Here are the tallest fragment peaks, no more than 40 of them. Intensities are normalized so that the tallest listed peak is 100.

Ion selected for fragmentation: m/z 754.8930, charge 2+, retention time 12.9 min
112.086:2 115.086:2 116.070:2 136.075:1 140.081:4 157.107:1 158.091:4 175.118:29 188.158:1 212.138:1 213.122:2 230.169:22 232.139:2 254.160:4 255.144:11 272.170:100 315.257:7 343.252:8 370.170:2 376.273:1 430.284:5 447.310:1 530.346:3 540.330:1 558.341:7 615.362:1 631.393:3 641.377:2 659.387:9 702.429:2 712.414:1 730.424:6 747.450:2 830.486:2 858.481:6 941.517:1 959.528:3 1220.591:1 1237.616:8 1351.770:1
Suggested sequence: [TMT6plex]-ISQTAQTYDPR (confidence 0.99)
Elemental formula: C62[13C]4H106N17[15N]O22
Calculated mass: 1507.7834 Da
Precursor error: -7.9 ppm
Matched intensity: 92%
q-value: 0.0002
Fragment matches:
m/z 175.118: y1
m/z 272.170: y2
m/z 343.252: b1
m/z 430.284: b2
m/z 558.341: b3
m/z 659.387: b4
m/z 730.424: b5
m/z 858.481: b6
m/z 959.528: b7
m/z 1237.616: b9
m/z 157.107: y1-H2O
m/z 158.091: y1-NH3
m/z 254.160: y2-H2O
m/z 255.144: y2-NH3
m/z 370.170: y3-NH3
m/z 540.330: b3-H2O
m/z 641.377: b4-H2O
m/z 712.414: b5-H2O
m/z 941.517: b7-H2O
m/z 1220.591: b9-NH3
m/z 315.257: a1
m/z 530.346: a3
m/z 631.393: a4
m/z 702.429: a5
m/z 830.486: a6
m/z 112.086: imm R-NH3
m/z 136.075: imm Y
m/z 230.169: cleaved tag

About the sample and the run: Proteolysis was carried out with trypsin. Fragmentation by HCD.